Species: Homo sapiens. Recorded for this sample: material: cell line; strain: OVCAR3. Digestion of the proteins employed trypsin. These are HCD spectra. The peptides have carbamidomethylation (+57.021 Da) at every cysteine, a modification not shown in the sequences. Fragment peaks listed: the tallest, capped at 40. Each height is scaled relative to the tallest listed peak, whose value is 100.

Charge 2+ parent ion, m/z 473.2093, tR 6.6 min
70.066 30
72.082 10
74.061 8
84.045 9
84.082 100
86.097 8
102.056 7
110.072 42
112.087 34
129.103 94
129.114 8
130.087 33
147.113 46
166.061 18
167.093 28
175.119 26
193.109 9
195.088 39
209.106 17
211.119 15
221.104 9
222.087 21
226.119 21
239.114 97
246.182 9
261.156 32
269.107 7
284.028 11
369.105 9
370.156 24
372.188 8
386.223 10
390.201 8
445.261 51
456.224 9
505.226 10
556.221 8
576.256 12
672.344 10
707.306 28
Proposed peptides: {"THMADENK": 0.99}
Mods: none
Formula: C37H60N12O15S
Calculated monoisotopic mass: 944.4022 Da
Source protein: Formin-binding protein 1-like (FNBP1L, Q5T0N5)
Measured neutral mass: 944.404 Da
Residues the ladder does not order: T1-H2
Peak annotations:
- y(1), 147.11
- y(2), 261.16
- y(3), 390.20
- y(4), 505.23
- y(6), 707.31
- b(2), 239.11
- b(3), 370.16
- b(5), 556.22
- y(1)-H2O, 129.10
- y(1)-NH3, 130.09
- y(3)-H2O, 372.19
- b(2)-H2O, 221.10
- a(1), 74.06
- a(2), 211.12
- imm. E-H2O, 84.05
- imm. K-NH3, 84.08
- imm. E, 102.06
- imm. H, 110.07